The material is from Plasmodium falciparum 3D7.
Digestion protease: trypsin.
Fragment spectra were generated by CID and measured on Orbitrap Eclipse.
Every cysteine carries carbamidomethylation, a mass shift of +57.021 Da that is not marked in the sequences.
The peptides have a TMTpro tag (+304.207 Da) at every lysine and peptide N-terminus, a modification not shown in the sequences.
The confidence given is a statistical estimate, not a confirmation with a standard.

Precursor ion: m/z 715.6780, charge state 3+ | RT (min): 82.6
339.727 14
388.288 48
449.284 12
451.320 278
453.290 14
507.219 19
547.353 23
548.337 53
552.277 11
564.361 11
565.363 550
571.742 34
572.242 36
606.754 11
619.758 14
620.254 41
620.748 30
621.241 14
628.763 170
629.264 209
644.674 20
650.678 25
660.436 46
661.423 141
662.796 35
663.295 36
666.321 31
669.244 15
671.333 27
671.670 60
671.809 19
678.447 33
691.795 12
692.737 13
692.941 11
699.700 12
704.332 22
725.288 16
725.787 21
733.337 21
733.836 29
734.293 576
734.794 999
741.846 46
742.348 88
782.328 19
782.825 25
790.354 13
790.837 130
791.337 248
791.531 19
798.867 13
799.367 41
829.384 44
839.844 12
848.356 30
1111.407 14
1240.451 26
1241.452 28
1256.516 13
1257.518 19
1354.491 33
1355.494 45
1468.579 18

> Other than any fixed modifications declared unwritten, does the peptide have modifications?
Yes. To be listed: phosphorylation on S5.

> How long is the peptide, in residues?
Its length is 12 residues.

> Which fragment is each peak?
y3^2 339.727, y1 451.320, y5^2 453.290, y2-H2O 547.353, y2-NH3 548.337, b2 552.277, y2 565.363, y3-H2O 660.436, y3-NH3 661.423, b3 666.321, y3 678.447, y4 791.531, b4 829.384, b6 1111.407, b7 1240.451, b7 iso1 1241.452, b8-H3PO4 1256.516, b8-H3PO4 iso1 1257.518, b8 1354.491, b8 iso1 1355.494

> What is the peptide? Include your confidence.
SCNYS[+79.9663]DENILNK (firm)

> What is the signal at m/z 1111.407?
m/z 1111.407, ion b6, the first 6 residues (SCNYSD), charge 1+.

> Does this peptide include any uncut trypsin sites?
The peptide contains none.

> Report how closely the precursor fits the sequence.
The theoretical m/z is 715.6775, which gives an error of +0.7 ppm.

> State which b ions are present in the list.
b2, b3, b4, b6, b7 and b8.